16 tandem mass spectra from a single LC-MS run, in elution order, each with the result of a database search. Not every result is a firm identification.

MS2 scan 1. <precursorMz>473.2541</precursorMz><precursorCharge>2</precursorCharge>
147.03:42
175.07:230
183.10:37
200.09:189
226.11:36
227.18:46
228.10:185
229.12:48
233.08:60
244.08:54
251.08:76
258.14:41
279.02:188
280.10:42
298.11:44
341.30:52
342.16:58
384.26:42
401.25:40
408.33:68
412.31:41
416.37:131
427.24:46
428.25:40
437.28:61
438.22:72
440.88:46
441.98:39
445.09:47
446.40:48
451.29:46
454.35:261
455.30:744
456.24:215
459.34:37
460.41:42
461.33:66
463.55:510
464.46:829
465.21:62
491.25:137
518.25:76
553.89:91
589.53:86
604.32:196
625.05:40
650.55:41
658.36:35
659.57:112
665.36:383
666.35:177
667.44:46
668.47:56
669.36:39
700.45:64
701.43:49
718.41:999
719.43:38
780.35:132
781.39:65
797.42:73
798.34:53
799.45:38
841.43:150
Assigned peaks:
147.03 → y1
200.09 → a2
228.10 → b2
342.16 → b3
416.37 → y8++
427.24 → a4
437.28 → b4-H2O
438.22 → b4-NH3
455.30 → b4
456.24 → b4 iso1
464.46 → prec-H2O++
491.25 → y5
604.32 → y6
700.45 → y7-H2O
718.41 → y7
719.43 → y7 iso1
Matches:
* NLNIN[+0.9840]GATK, fairly confident, 95%
Precursor error: +1.0 ppm; Bonds covered: 5 of 8; Protein: Dynamin family protein (SAMN02745229_01128, A0A1M5WQX2); Location: 435-443; Stretches of unproven order: N5-T8

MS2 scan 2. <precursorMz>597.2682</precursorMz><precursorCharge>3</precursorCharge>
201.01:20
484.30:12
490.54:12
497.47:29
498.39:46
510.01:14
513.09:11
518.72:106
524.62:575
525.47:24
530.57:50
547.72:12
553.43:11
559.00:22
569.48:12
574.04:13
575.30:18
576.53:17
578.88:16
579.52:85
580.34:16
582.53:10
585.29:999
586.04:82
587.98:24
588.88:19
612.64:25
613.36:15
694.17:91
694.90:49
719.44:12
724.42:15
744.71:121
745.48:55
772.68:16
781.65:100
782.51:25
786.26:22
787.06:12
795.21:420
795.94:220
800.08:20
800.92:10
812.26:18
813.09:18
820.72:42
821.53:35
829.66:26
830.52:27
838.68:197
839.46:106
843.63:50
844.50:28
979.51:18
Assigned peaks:
201.01 → b2
524.62 → b9-H2O++ or y13-H2O+++
612.64 → y10++
694.17 → y11++
744.71 → y12++
795.21 → y13++
838.68 → y14++
Matches:
* ISTTYN[+0.9840]DNRFEDGEK, fairly confident, 90%
Precursor error: +1.4 ppm; Bonds covered: 5 of 14; Protein: DUF3048 domain-containing protein (SAMN02745229_01244, A0A1M5X2G3); Location: 219-233; Stretches of unproven order: N6-K15

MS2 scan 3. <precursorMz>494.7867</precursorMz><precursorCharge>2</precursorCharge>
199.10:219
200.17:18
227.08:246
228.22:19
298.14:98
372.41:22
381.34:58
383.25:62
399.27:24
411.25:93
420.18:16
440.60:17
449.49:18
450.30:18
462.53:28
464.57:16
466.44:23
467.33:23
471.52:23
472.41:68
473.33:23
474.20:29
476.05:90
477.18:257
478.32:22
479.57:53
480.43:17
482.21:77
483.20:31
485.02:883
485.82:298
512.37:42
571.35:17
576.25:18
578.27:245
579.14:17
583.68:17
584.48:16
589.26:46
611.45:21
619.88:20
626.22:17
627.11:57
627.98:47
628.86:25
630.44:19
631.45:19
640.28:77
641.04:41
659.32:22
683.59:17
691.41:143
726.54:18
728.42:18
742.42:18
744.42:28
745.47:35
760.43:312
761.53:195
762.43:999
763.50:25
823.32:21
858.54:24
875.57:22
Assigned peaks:
199.10 → a2
227.08 → b2
298.14 → b3
383.25 → a4
411.25 → b4
420.18 → y4
477.18 → y5
478.32 → y5 iso1
512.37 → b5
578.27 → y6
579.14 → y6 iso1
691.41 → y7
744.42 → y8-H2O
762.43 → y8
763.50 → y8 iso1
858.54 → y9-NH3
875.57 → y9
Matches:
* LIAITGTN[+0.9840]GK, fairly confident, 95%
Precursor error: -1.2 ppm; Bonds covered: 6 of 9; Protein: UDP-N-acetylmuramoylalanine--D-glutamate ligase (murD, A0A1M5TUS8); Location: 112-121; Stretches of unproven order: T7-K10

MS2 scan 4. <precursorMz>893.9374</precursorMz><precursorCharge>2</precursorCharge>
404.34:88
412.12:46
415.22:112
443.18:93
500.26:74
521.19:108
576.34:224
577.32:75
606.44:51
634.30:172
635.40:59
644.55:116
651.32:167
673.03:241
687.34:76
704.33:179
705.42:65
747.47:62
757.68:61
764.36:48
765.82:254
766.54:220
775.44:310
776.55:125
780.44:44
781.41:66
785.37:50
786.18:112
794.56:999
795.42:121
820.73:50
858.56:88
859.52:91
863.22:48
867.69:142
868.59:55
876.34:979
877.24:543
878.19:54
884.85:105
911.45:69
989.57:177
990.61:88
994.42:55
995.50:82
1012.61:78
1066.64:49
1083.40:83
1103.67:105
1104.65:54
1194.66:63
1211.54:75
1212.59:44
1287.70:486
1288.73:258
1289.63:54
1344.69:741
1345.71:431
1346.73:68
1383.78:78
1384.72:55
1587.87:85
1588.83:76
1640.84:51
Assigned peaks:
404.34 → y4
415.22 → a4
443.18 → b4
500.26 → b5
576.34 → y6
577.32 → y6 iso1
644.55 → y13++
673.03 → y14++
687.34 → y7-NH3
704.33 → y7
705.42 → y7 iso1
765.82 → y15++
775.44 → y8
776.55 → y8 iso1
780.44 → b8-H2O
781.41 → b8-NH3
794.56 → y16++
858.56 → y17++ or y9-H2O
859.52 → y9-NH3
876.34 → y9
877.24 → y9 iso1
884.85 → prec-H2O++
911.45 → b9
989.57 → y10
990.61 → y10 iso1
994.42 → b10-H2O
995.50 → b10-NH3
1012.61 → b10
1066.64 → b11-NH3
1103.67 → y11
1104.65 → y11 iso1
1194.66 → b12-NH3
1211.54 → b12
1212.59 → b12 iso1
1287.70 → y13
1288.73 → y13 iso1
1344.69 → y14
1345.71 → y14 iso1
1383.78 → b14
1384.72 → b14 iso1
1587.87 → y16
1588.83 → y16 iso1
1640.84 → b17
Matches:
* AQGWGPSNLTAQGDSAVK, confident, 99%
Precursor error: -2.4 ppm; Bonds covered: 12 of 17; Protein: Arabinogalactan oligomer / maltooligosaccharide transport system substrate-binding protein (SAMN02745229_03142, A0A1M6BE07); Location: 369-386; Stretches of unproven order: A1-Q2, P6-S7, G13-D14, S15-V17

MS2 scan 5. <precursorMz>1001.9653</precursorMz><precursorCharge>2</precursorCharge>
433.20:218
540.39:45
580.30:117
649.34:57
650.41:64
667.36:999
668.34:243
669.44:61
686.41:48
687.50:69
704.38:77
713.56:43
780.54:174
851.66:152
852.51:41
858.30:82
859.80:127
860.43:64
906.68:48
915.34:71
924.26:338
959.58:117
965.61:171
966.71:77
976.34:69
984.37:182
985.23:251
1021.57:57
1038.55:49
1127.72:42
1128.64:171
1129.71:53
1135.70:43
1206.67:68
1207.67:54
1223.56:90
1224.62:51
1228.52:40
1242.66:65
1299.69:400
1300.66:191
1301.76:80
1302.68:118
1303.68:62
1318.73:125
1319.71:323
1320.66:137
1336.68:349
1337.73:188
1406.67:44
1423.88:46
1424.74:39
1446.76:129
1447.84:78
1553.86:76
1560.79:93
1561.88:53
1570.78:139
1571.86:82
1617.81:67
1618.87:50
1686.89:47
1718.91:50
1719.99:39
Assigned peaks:
433.20 → y4
540.39 → b6-NH3
580.30 → y5
649.34 → y6-H2O
667.36 → y6
668.34 → y6 iso1
686.41 → b7-H2O
687.50 → b7-NH3
704.38 → b7
780.54 → y7
851.66 → y8 or y16-NH3++
924.26 → y17++
965.61 → y9
966.71 → y9 iso1
1021.57 → b10-NH3
1038.55 → b10
1128.64 → y10
1129.71 → y10 iso1
1135.70 → b11-NH3
1206.67 → b12-NH3
1207.67 → b12-NH3 iso1
1223.56 → b12
1242.66 → y11
1299.69 → y12
1300.66 → y12 iso1
1318.73 → b13-H2O
1319.71 → b13-NH3
1320.66 → b13-NH3 iso1
1336.68 → b13
1337.73 → b13 iso1
1406.67 → b14-NH3
1423.88 → b14
1424.74 → b14 iso1
1446.76 → y13
1447.84 → y13 iso1
1553.86 → b15-NH3
1560.79 → y14
1561.88 → y14 iso1
1570.78 → b15
1571.86 → b15 iso1
1617.81 → y15
1618.87 → y15 iso1
1718.91 → y16
1719.99 → y16 iso1
Matches:
* GVQTGNFGNYNAISFN[+0.9840]GNK, leaning, 70%
* GVQTGNFGNYNAISFNGN[+0.9840]K, doubtful, 25%
Positional isomers that this scan does not fully resolve.
Protein: dTDP-4-amino-4,6-dideoxygalactose transaminase (SAMN02745229_01351, A0A1M5XVH6); Location: 190-208

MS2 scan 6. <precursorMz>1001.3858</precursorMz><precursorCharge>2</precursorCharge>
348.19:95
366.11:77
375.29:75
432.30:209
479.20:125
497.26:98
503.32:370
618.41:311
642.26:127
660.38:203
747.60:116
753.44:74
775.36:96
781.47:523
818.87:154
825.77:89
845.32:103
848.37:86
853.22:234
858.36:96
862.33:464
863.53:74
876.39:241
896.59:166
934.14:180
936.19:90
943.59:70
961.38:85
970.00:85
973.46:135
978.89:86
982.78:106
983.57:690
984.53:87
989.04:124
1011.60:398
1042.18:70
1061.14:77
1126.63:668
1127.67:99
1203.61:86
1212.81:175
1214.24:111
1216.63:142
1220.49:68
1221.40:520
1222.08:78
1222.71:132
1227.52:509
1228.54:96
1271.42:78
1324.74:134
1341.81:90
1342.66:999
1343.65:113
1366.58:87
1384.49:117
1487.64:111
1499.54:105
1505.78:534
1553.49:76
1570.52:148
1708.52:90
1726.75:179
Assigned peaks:
348.19 → b3-H2O
366.11 → b3
375.29 → y3
432.30 → y4
479.20 → b4-H2O
497.26 → b4
503.32 → y5
618.41 → y6
642.26 → b5-H2O
660.38 → b5
753.44 → y13++
775.36 → b6
781.47 → y7
818.87 → y14++
848.37 → a7
858.36 → b7-H2O
862.33 → y15++
876.39 → b7
896.59 → y8
973.46 → b8-H2O
1011.60 → y9
1126.63 → y10
1127.67 → y10 iso1
1203.61 → b10-H2O
1221.40 → b10
1227.52 → y11
1228.54 → y11 iso1
1342.66 → y12
1343.65 → y12 iso1
1366.58 → b11-H2O
1384.49 → b11
1487.64 → y13-H2O
1499.54 → b12
1505.78 → y13
1553.49 → b13-NH3
1570.52 → b13
1726.75 → b15
Matches:
* DYSMYDTDN[+0.9840]DYDAGVTR, confident, 99%
Precursor error: -0.6 ppm; Bonds covered: 14 of 16; Protein: ABC-type glycerol-3-phosphate transport system, substrate-binding protein (SAMN02745229_00490, A0A1M5T5D0); Location: 373-389; Stretches of unproven order: D1-Y2, T16-R17

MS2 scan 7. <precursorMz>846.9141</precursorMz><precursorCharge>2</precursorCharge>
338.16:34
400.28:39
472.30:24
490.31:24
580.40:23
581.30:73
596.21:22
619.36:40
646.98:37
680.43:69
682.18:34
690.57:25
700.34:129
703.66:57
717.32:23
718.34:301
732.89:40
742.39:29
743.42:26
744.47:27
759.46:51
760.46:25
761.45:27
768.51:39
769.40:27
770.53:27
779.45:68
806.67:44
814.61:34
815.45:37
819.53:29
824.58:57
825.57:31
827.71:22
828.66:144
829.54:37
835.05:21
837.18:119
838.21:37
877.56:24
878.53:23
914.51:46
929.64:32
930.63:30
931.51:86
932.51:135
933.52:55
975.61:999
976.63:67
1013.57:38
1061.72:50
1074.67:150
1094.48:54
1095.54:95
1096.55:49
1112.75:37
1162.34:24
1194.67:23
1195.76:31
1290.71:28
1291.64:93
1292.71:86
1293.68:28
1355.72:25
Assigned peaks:
338.16 → y2
581.30 → y4
619.36 → b6
680.43 → y5
700.34 → b7-H2O
718.34 → b7
732.89 → y13++
761.45 → y6-H2O
779.45 → y6
815.45 → b8
914.51 → b9
975.61 → y8
976.63 → y8 iso1
1013.57 → b10
1074.67 → y9
1095.54 → b11-NH3
1096.55 → b11-NH3 iso1
1112.75 → b11
1355.72 → b13
Matches:
* LDSN[+0.9840]GMVPVVVQDYR, fairly confident, 95%
Precursor error: -3.1 ppm; Bonds covered: 8 of 14; Protein: Histidine biosynthesis bifunctional protein HisIE (hisI, A0A1M5ZGB8); Location: 259-273; Stretches of unproven order: L1-D2, S3-M6, Q12-D13, Y14-R15

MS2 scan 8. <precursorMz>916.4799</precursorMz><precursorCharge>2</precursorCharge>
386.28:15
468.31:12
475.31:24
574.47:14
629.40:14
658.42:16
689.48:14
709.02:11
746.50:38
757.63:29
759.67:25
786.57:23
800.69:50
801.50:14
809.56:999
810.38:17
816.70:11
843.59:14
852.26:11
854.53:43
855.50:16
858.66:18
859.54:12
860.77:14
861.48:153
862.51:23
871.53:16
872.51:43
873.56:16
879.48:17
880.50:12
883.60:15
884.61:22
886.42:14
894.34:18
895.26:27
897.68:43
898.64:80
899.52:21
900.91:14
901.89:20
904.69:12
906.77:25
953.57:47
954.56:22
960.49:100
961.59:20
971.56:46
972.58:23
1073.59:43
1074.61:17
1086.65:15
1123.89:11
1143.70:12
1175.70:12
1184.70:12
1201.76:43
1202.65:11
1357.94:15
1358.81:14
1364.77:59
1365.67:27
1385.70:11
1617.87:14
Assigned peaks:
475.31 → y4
746.50 → y7
809.56 → y15++
854.53 → b8-H2O
861.48 → y8
862.51 → y8 iso1
872.51 → b8
873.56 → b8 iso1
953.57 → b9-H2O
960.49 → y9
961.59 → y9 iso1
971.56 → b9
972.58 → b9 iso1
1073.59 → y10
1074.61 → y10 iso1
1086.65 → b10
1143.70 → b11
1201.76 → y11
1202.65 → y11 iso1
1364.77 → y12
1365.67 → y12 iso1
Matches:
* TLPGVYQLVN[+0.9840]GDVNVSR, confident, 99%
Precursor error: -1.3 ppm; Bonds covered: 9 of 16; Protein: NDP-sugar epimerase, includes UDP-GlcNAc-inverting 4,6-dehydratase FlaA1 and capsular polysaccharide biosynthesis protein EpsC (SAMN02745229_01352, A0A1M5XVI3); Location: 252-268; Stretches of unproven order: T1-L2, P3-V5, D12-V13, N14-R17

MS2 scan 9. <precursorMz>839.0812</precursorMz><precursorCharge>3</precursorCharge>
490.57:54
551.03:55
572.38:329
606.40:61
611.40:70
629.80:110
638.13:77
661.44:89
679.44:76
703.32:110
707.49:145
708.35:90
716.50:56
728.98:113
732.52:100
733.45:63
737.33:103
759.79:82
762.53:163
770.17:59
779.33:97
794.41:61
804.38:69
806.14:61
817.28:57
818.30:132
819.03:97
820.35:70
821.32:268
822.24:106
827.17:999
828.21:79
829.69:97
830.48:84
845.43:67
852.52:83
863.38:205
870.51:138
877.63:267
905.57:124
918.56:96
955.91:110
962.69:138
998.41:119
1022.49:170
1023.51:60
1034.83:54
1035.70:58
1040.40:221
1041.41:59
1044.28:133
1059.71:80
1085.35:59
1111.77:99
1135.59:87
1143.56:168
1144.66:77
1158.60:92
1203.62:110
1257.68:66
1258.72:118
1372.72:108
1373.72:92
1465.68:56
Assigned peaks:
572.38 → y10++
629.80 → y11++ or b12++
661.44 → y5
679.44 → y12++
728.98 → y13++
732.52 → y6
762.53 → b7
827.17 → y15++
845.43 → b8-H2O
863.38 → b8
877.63 → y16++
918.56 → y8
962.69 → y18++
1044.28 → y19++
1059.71 → b10
1143.56 → y10
1144.66 → y10 iso1
1158.60 → b11
1257.68 → b12
1258.72 → y11
1372.72 → b13
1373.72 → b13 iso1
Matches:
* ELGEYGITPVVVDPQADADEAK[+43.0058]R, leaning, 70%

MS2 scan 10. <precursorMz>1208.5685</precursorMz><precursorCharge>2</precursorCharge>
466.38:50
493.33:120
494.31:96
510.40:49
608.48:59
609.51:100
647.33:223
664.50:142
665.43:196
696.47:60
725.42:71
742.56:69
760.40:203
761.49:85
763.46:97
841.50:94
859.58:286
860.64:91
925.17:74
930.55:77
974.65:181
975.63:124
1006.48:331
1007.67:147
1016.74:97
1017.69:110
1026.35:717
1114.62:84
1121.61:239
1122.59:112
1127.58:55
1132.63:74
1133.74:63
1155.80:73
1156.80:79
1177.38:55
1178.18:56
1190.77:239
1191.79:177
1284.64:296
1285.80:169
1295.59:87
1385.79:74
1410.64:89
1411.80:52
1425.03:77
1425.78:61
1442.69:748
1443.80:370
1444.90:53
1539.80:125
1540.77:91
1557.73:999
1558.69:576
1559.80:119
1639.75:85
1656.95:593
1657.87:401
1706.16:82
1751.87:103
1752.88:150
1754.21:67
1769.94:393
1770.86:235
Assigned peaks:
493.33 → y5
647.33 → b6
664.50 → y7
742.56 → b7-H2O
760.40 → b7
761.49 → b7 iso1
763.46 → y8
841.50 → b8-H2O
859.58 → b8
860.64 → b8 iso1
974.65 → b9
975.63 → b9 iso1
1006.48 → y10
1007.67 → y10 iso1
1026.35 → y20++
1114.62 → b11-H2O
1121.61 → y11
1122.59 → y11 iso1
1132.63 → b11
1133.74 → b11 iso1
1284.64 → y12
1285.80 → y12 iso1
1295.59 → b12
1385.79 → y13
1410.64 → b13
1411.80 → b13 iso1
1442.69 → y14
1443.80 → y14 iso1
1539.80 → y15-H2O
1557.73 → y15
1558.69 → y15 iso1
1639.75 → y16-NH3
1656.95 → y16
1657.87 → y16 iso1
1751.87 → y17-H2O
1752.88 → b16
1769.94 → y17
1770.86 → y17 iso1
Matches:
* YSDPALLVDGTYDN[+0.9840]QVGNFAAGK, tentative, 60%
* YSDPALLVDGTYDNQ[+0.9840]VGNFAAGK, doubtful, 25%
* YSDPALLVDGTYDNQVGN[+0.9840]FAAGK, doubtful, 10%
Positional isomers that this scan does not fully resolve.
Protein: Raffinose/stachyose/melibiose transport system substrate-binding protein (SAMN02745229_01877, A0A1M5Z072); Location: 258-280

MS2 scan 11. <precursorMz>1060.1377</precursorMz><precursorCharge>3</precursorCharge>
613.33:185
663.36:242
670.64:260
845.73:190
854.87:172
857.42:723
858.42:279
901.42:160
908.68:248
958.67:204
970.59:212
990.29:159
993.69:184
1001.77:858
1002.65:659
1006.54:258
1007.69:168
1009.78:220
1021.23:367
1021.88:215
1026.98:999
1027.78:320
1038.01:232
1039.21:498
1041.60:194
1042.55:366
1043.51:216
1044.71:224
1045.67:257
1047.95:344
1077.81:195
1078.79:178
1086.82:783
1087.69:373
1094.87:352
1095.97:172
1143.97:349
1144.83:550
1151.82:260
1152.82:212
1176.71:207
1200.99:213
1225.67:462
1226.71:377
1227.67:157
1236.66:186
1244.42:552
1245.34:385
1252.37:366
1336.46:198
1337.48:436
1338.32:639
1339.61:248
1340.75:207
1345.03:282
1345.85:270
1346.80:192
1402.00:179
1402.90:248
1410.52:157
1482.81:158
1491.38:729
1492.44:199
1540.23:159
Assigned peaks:
613.33 → y11++
663.36 → y5
670.64 → y12++
857.42 → y7
970.59 → y8
1094.87 → y20++
1225.67 → y11
1226.71 → y11 iso1
1339.61 → y12
1340.75 → y12 iso1
1410.52 → y25++
1540.23 → y27++
Matches:
* VPYEWSLDGISN[+0.9840]TQTM[+15.9949]NPASLGHDDEER, tentative, 40%
* VPYEW[+15.9949]SLDGISN[+0.9840]TQTMNPASLGHDDEER, doubtful, 25%
* VP[+15.9949]YEWSLDGISN[+0.9840]TQTMNPASLGHDDEER, doubtful, 10%
* VPYEWSLDGISNTQTM[+15.9949]NPASLGHDDEER with an M+1 precursor, doubtful, 10%
Protein: Formate acetyltransferase (SAMN02745229_02783, A0A1M5ZWD1); Location: 662-689

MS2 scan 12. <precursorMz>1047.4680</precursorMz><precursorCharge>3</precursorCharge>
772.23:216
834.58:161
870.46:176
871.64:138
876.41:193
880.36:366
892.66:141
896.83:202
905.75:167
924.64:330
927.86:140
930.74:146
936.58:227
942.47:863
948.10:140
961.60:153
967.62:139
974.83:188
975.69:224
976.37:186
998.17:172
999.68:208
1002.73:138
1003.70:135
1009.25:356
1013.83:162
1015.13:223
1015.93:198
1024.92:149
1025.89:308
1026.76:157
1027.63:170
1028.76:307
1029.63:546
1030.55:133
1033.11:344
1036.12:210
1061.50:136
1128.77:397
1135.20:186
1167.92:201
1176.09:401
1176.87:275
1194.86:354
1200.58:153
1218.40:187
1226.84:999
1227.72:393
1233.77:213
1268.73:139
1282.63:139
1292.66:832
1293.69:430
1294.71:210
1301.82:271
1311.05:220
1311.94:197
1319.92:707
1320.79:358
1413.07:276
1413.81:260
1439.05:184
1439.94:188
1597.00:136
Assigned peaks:
834.58 → y7
880.36 → y22+++
942.47 → y23+++ or y16-H2O++
975.69 → y24+++
1009.25 → y25+++
1033.11 → y17++
1061.50 → y18++
1226.84 → y21++
1292.66 → y11
1293.69 → y11 iso1
1319.92 → y22++
1413.07 → y23++
Matches:
* DTVWWTTEGYKN[+0.9840]DNHPMTEETWATVK, tentative, 55%
* DTVWWTTEGYKNDN[+0.9840]HPMTEETWATVK, doubtful, 25%
Positional isomers that this scan does not fully resolve.

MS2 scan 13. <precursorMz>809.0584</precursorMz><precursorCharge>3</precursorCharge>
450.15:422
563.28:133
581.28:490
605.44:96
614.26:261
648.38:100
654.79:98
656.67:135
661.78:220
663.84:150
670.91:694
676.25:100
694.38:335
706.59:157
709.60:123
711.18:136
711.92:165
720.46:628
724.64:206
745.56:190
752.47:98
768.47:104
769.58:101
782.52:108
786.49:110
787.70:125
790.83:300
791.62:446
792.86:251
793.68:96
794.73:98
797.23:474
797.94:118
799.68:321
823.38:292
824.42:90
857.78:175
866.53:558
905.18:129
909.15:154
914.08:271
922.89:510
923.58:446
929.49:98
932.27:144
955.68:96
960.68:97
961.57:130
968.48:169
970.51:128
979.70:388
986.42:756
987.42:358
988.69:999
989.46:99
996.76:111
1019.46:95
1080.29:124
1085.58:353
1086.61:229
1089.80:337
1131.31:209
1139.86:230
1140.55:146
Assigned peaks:
450.15 → y4
563.28 → y5-H2O
581.28 → y5
605.44 → b12-H2O++
614.26 → b12++
670.91 → b13++
694.38 → y6
720.46 → b14++
823.38 → y7
824.42 → y7 iso1
866.53 → b16++
914.08 → b17-H2O++
922.89 → b17++
968.48 → y8-H2O
986.42 → y8
987.42 → y8 iso1
988.69 → b18++
1085.58 → y9
1086.61 → y9 iso1
1089.80 → b20++
Matches:
* TALPHYGTAEADIVYELMN[+0.9840]STK, leaning, 80%

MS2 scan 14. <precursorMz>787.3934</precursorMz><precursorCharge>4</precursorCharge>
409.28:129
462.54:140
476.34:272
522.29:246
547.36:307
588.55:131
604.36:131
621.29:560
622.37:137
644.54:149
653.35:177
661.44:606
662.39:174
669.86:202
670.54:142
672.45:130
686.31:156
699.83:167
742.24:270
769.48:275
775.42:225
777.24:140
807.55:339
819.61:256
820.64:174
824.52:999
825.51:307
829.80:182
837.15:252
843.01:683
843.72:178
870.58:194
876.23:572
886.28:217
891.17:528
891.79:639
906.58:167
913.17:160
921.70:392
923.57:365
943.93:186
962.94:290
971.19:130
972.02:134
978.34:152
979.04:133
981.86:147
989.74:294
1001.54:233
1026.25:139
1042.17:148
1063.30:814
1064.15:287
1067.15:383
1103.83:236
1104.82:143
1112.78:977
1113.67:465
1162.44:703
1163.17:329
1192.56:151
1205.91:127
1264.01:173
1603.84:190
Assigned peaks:
409.28 → b3
462.54 → y8++
476.34 → y4
522.29 → b4
547.36 → y5
604.36 → b5-NH3
621.29 → b5
622.37 → b5 iso1
661.44 → y6
662.39 → y6 iso1
819.61 → b14++ or b7
824.52 → y7
825.51 → y7 iso1
843.01 → y22+++
876.23 → y23+++
886.28 → y15++
906.58 → y8-NH3 or a8
921.70 → y16++
923.57 → y8
978.34 → y17++
989.74 → b17++
1063.30 → b18++
1103.83 → b19-H2O++
1112.78 → b19++
1162.44 → b20++
1192.56 → b10
1264.01 → y22++
Matches:
* NM[+15.9949]FIVPTDEELANFKPDFVVYNASK[+43.0058]AK, fairly confident, 90%
Precursor error: +0.5 ppm; Bonds covered: 13 of 26; Protein: Phosphoenolpyruvate carboxykinase (ATP) (pckA, A0A1M6AEM9); Location: 143-169; Stretches of unproven order: N1-F3, P6-E10, N13-D17, S24-K27

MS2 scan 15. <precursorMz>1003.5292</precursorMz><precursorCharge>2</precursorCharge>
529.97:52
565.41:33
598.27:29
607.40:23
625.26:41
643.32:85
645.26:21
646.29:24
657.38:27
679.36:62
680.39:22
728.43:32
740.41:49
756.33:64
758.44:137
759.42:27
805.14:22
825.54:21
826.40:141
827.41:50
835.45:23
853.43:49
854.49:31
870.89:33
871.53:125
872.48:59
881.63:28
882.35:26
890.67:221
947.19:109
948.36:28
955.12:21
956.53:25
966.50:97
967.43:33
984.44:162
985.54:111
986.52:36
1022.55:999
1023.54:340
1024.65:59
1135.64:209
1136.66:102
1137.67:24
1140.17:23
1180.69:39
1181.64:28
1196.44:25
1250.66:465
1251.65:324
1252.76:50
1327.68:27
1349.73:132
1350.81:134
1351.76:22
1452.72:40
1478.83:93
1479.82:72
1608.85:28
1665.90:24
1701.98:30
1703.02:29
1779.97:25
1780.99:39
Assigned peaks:
565.41 → y5
657.38 → b6
679.36 → y6
680.39 → y6 iso1
728.43 → a7
756.33 → b7
826.40 → y7
827.41 → y7 iso1
853.43 → b8-H2O
871.53 → b8
872.48 → b8 iso1
890.67 → y16++
947.19 → y17++
956.53 → a9
966.50 → b9-H2O
984.44 → b9
985.54 → b9 iso1
1022.55 → y9
1023.54 → y9 iso1
1135.64 → y10
1136.66 → y10 iso1
1180.69 → b11
1181.64 → b11 iso1
1250.66 → y11
1251.65 → y11 iso1
1327.68 → b12
1349.73 → y12
1350.81 → y12 iso1
1478.83 → y13
1479.82 → y13 iso1
1701.98 → b15
1703.02 → b15 iso1
1779.97 → y16
Matches:
* LLN[+0.9840]GEEVDLPVFNFITGK, doubtful, 35%

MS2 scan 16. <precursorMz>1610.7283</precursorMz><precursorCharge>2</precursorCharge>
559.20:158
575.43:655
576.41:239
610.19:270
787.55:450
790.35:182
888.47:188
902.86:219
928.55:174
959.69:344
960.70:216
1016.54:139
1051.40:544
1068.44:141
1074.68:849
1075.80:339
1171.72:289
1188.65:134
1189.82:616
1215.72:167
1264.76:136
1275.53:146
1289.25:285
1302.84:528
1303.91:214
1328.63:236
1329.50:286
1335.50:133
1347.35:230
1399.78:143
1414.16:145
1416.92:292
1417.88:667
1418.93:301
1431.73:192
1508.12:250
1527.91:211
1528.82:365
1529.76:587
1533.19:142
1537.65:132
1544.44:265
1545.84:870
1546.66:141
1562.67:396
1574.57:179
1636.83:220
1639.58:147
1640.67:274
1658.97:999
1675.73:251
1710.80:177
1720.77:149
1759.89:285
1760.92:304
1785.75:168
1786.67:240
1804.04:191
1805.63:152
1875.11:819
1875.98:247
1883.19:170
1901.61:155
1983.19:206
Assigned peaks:
575.43 → y5
576.41 → y5 iso1
787.55 → y7
888.47 → b7-NH3
959.69 → y9
960.70 → y9 iso1
1051.40 → b8-NH3
1068.44 → b8
1074.68 → y10
1075.80 → y10 iso1
1171.72 → y11-H2O
1189.82 → y11
1215.72 → y21++
1289.25 → y22++
1302.84 → y12
1303.91 → y12 iso1
1328.63 → b10-H2O
1329.50 → b10-NH3
1399.78 → y13-H2O
1414.16 → y24++
1417.88 → y13
1418.93 → y13 iso1
1527.91 → y14-H2O
1528.82 → y14-NH3
1545.84 → y14
1546.66 → y14 iso1
1562.67 → b12
1658.97 → y15
1675.73 → b13
1759.89 → y16
1760.92 → y16 iso1
1785.75 → b14-H2O
1875.11 → y17
1875.98 → y17 iso1
Matches:
* DYDYSFNYDYDTLQDLDN[+0.9840]GDVITITIK, fairly confident, 90%
Precursor error: +3.9 ppm; Bonds covered: 15 of 26; Protein: Zinc-ribbon domain-containing protein (SAMN02745229_03081, A0A1M6B3I8); Location: 262-288; Stretches of unproven order: D1-D3, Y4-S5, N7-Y8, D9-Y10, G19-D20, V21-I22, T23-K27

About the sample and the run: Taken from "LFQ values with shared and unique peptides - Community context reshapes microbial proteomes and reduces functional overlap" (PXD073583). Conditions of this sample: medium: YCFA medium. Digestion protease: trypsin. Acquired with CID fragmentation. Fragment tolerance: 0.5 m/z.